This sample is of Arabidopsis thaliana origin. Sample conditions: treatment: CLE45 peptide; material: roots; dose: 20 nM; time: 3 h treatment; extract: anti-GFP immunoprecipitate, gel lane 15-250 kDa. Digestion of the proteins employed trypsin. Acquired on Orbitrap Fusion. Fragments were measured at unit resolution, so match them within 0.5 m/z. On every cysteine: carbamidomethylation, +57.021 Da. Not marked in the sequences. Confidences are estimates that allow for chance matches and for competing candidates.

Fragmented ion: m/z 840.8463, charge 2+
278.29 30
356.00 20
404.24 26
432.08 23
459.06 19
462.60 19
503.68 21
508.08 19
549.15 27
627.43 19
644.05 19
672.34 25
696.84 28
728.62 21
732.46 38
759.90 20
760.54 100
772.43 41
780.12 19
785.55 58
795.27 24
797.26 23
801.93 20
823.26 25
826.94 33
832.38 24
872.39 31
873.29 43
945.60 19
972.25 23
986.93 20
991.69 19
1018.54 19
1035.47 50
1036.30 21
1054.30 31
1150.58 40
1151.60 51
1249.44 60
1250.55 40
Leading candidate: GMSGVVDYSNYDDMK
Confidence in the match: 99%
Other contenders: none
Elemental formula: C70H105N17O27S2; Monoisotopic mass: 1679.6807 Da; Error: -1.6 ppm; Explained intensity: 33%; Bond coverage: 7 of 14; Observed mass: 1679.678 Da; Order not fixed by the main ion series: G1-V5, N10-Y11, M14-K15
Identified fragments:
1249.44 → y10
785.55 → y6
1035.47 → y8
1150.58 → y9
1250.55 → y10 isotope
872.39 → y7
278.29 → y2
404.24 → a5
432.08 → b5
1036.30 → y8 isotope
508.08 → y4